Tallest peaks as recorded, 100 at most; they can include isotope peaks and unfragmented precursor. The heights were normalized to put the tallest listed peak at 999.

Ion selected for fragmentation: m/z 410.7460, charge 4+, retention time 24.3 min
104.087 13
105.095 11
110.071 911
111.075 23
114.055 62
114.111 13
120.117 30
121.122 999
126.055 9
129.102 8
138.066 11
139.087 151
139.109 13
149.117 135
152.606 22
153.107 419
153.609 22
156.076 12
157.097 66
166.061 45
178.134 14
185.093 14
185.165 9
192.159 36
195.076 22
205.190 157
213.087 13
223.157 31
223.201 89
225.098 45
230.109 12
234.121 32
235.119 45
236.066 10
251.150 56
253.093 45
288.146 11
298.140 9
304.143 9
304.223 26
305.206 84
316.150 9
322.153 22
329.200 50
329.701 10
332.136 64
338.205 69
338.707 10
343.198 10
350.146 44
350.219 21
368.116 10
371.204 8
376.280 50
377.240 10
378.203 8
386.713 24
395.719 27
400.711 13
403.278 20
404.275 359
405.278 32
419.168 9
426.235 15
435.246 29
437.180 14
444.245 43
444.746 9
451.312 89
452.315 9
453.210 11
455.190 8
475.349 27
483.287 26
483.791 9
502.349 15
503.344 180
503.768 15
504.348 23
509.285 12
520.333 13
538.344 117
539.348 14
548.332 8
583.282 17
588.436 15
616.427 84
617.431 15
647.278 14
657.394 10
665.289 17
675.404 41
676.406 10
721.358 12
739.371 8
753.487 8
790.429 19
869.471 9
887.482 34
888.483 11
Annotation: [(451.31, "y1 +K[iTRAQ8plex]"), (538.34, "y2 +S"), (675.40, "y3 +H"), (338.21, "y3²⁺"), (790.43, "y4 +D"), (395.72, "y4²⁺"), (887.48, "y5 +P"), (444.25, "y5²⁺"), (404.28, "b1 +[iTRAQ8plex]-V"), (503.34, "b2 +V"), (616.43, "b3 +L"), (753.49, "b4 +H"), (483.29, "b6²⁺ +PD"), (520.33, "y2-H2O"), (657.39, "y3-H2O"), (329.20, "y3-H2O²⁺"), (386.71, "y4-H2O²⁺"), (869.47, "y5-H2O"), (503.77, "y6-H2O²⁺"), (376.28, "a1"), (475.35, "a2"), (588.44, "a3"), (185.09, "internal PD-CO"), (213.09, "internal PD"), (225.10, "internal HS"), (235.12, "internal HP"), (251.15, "internal LH"), (253.09, "internal DH"), (110.07, "H immonium"), (114.11, "reporter"), (120.12, "reporter"), (121.12, "reporter"), (111.08, "H immonium iso1"), (329.70, "y3-H2O²⁺ iso1"), (338.71, "y3²⁺ iso1"), (405.28, "b1 iso1"), (444.75, "y5²⁺ iso1"), (452.32, "y1 iso1"), (483.79, "b6²⁺ iso1"), (504.35, "b2 iso1"), (539.35, "y2 iso1"), (617.43, "b3 iso1"), (676.41, "y3 iso1"), (888.48, "y5 iso1")]
Peptide matches:
#1 [iTRAQ8plex]-VVLHPDHSK[iTRAQ8plex], 99%
Modifications: an iTRAQ 8-plex tag on the N-terminus and an iTRAQ 8-plex tag on K9; Chemical formula: C60[13C]14H122N20[15N]2O19; Theoretical neutral mass: 1638.9667 Da; Matched intensity: 65%; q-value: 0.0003

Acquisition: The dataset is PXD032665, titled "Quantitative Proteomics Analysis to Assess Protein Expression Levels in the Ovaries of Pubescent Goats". The biological material was derived from Capra hircus. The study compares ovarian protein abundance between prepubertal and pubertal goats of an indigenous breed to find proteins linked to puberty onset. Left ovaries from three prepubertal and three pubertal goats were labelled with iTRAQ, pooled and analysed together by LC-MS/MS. The sample: strain: Anhui white goat; material: ovary; itraq mix: prepubertal and pubertal ovaries. For digestion, trypsin was used. These spectra were measured on Q Exactive HF.